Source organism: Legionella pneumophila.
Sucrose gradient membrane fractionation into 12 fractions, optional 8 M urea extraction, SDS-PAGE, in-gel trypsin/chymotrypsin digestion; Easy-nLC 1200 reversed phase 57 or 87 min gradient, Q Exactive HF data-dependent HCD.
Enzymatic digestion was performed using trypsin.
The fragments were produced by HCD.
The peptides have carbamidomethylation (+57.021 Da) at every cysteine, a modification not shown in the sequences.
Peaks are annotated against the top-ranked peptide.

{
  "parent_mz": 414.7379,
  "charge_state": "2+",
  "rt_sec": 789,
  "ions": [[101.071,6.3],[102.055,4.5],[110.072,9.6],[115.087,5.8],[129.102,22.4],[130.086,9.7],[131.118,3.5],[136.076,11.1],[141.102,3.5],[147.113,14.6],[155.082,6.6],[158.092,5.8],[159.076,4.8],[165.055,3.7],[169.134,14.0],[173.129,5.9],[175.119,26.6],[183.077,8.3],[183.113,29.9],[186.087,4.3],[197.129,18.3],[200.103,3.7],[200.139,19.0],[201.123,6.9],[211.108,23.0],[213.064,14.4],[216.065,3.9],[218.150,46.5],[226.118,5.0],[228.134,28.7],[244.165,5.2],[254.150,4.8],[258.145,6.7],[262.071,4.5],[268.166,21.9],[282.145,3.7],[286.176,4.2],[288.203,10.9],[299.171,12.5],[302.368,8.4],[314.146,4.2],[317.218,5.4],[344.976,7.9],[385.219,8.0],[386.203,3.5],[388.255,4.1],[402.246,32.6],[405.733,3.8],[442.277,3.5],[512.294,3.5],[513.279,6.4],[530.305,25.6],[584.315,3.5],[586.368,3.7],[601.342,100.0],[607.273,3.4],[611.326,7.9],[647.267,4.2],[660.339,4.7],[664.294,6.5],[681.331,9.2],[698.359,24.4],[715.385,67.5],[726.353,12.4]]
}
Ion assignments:
101.071: immonium Q
158.092: y1-NH3+
175.119: y1+
186.087: int(NA)
200.103: int(AQ)
200.139: a2+
211.108: b2-NH3+
228.134: b2+
282.145: b3-NH3+
288.203: y2+
299.171: b3+
314.146: int(NAQ)
385.219: y3-NH3+
402.246: y3+
405.733: parent-H2O++
512.294: y4-H2O+
513.279: y4-NH3+
530.305: y4+
584.315: y5-NH3+
601.342: y5+
698.359: y6-NH3+
715.385: y6+
Interpretation: LNAQNLR
Chance of being right: 0.99
Not ruled out: none close
Chemical formula: C34H61N13O11
Calculated mass: 827.4613 Da
Backbone bonds with an ion: 6 of 6
Precursor neutral mass: 827.461 Da
Cleavage: one end was not made by the enzyme
Order not fixed by the main ion series: none